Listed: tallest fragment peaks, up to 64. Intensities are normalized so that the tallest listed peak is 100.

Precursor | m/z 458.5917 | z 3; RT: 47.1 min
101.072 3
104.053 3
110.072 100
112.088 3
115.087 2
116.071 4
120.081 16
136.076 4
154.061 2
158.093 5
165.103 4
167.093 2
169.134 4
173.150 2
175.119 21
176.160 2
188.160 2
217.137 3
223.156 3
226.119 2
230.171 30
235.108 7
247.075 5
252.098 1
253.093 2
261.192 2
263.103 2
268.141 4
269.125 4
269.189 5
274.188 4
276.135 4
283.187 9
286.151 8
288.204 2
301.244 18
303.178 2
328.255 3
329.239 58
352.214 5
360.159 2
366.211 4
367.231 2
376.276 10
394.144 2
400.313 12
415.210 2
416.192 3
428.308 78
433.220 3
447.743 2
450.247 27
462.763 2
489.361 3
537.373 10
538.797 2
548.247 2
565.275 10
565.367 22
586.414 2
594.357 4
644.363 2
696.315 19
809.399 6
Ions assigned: [(110.07, "imm(H)"), (428.31, "b2"), (329.24, "b1"), (230.17, "intact tag"), (450.25, "y3"), (565.37, "b3"), (175.12, "y1"), (696.32, "y5"), (301.24, "a1"), (120.08, "imm(F)"), (400.31, "a2"), (537.37, "a3"), (565.28, "y4"), (283.19, "b3++"), (286.15, "y2-NH3"), (235.11, "int(DF-CO)"), (809.40, "y6"), (247.08, "int(MD)"), (158.09, "y1-NH3"), (276.14, "int(FQ)"), (433.22, "y3-NH3"), (112.09, "imm(R-NH3)"), (101.07, "imm(Q)"), (104.05, "imm(M)"), (303.18, "y2"), (360.16, "int(IMD)"), (394.14, "int(MDF)"), (548.25, "y4-NH3"), (263.10, "int(DF)"), (462.76, "b6++")]
ID: (+229.16)-VVHIMDFQR
Match probability: 0.99
Modifications: a TMT 6/10/11-plex tag on the N-terminus
Molecular formula: C59[13C]4H101N16[15N]O15S
Intensity explained: 83%
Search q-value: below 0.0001
Neutral mass: 1372.753 Da
Order not shown by the fragments: none

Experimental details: The sample was prepared from Mus musculus. Conditions of this sample: material: skeletal muscle. Proteins were digested with trypsin. Spectra were acquired on Q Exactive HF.